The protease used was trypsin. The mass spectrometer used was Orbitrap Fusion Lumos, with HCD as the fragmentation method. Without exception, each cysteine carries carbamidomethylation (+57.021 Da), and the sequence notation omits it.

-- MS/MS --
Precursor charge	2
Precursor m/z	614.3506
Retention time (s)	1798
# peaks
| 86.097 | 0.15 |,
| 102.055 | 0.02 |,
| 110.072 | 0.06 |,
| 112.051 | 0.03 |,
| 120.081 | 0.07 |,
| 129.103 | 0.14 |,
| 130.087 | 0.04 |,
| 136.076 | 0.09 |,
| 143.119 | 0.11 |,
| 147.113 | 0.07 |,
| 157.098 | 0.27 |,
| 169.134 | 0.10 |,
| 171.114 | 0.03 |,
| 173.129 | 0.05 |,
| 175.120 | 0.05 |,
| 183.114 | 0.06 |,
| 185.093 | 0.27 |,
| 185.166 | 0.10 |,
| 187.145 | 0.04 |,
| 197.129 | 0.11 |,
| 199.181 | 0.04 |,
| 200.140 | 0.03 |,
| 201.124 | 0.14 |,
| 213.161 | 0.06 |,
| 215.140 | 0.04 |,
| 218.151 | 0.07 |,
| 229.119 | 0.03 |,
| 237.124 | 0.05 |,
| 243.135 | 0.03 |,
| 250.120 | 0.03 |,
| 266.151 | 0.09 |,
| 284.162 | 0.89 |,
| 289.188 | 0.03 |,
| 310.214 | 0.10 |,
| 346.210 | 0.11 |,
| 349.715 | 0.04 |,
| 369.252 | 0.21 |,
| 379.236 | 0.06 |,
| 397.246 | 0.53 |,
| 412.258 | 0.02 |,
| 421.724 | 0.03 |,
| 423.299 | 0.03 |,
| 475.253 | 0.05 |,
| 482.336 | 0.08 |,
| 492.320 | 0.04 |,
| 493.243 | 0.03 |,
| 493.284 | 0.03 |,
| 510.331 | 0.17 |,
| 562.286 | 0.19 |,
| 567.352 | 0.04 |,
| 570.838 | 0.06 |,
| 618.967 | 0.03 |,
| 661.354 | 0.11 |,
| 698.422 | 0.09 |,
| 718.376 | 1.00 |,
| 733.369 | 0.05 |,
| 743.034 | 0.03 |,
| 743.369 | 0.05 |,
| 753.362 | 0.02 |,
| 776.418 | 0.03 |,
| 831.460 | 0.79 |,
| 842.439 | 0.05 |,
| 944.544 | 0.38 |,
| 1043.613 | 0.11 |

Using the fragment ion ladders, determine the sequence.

Precursor (2+) at m/z 614.3506: neutral mass 1226.687 Da.

y ions read from the C-terminal end; the starting point is water plus a proton (19.018):
y1 147.113: +128.095 = K
y2 218.151: +71.038 = A
y3 289.188: +71.037 = A
y4 346.210: +57.022 = G
y5 475.253: +129.043 = E
y6 562.286: +87.033 = S
y7 661.354: +99.068 = V
y8 718.376: +57.022 = G
y9 831.460: +113.084 = L/I
y10 944.544: +113.084 = L/I
y11 1043.613: +99.069 = V
Last y ion to whole peptide (MH+): 184.08 = a gap that fits P + S (order open)

Starting from a proton (1.007), the b series reads from the N-terminus:
b2 185.093: +184.086 = a gap that fits P + S (order open)
b3 284.162: +99.069 = V
b4 397.246: +113.084 = L/I
b5 510.331: +113.085 = L/I
b6 567.352: +57.021 = G

Reading, N- to C-terminus: [gap 184.086]VLLGVSEGAAK (unresolved stretches are given as masses). L = Leu or Ile.

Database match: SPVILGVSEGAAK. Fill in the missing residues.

SP weighs 184.085, for the gap of 184.086.
The whole peptide comes to 1226.687 Da, against 1226.687 measured.

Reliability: very high
Annotation: imm. L/I = 86.10, imm. E = 102.06, y1-H2O = 129.10, y1-NH3 = 130.09, internal LG-CO = 143.12, y1 = 147.11, a2 = 157.10, internal PV-CO = 169.13, internal LG = 171.11, b2 = 185.09, internal VI-CO = 185.17, internal PV = 197.13, y2-H2O = 200.14, y2-NH3 = 201.12, internal VI = 213.16, y2 = 218.15, b3-H2O = 266.15, b3 = 284.16, y3 = 289.19, internal PVI = 310.21, y4 = 346.21, a4 = 369.25, b4-H2O = 379.24, b4 = 397.25, internal PVIL = 423.30, y5 = 475.25, a5 = 482.34, b5-H2O = 492.32, b5 = 510.33, y6 = 562.29, b6 = 567.35, y12++ = 570.84, y7 = 661.35, y8 = 718.38, y9 = 831.46, y10 = 944.54, y11 = 1043.61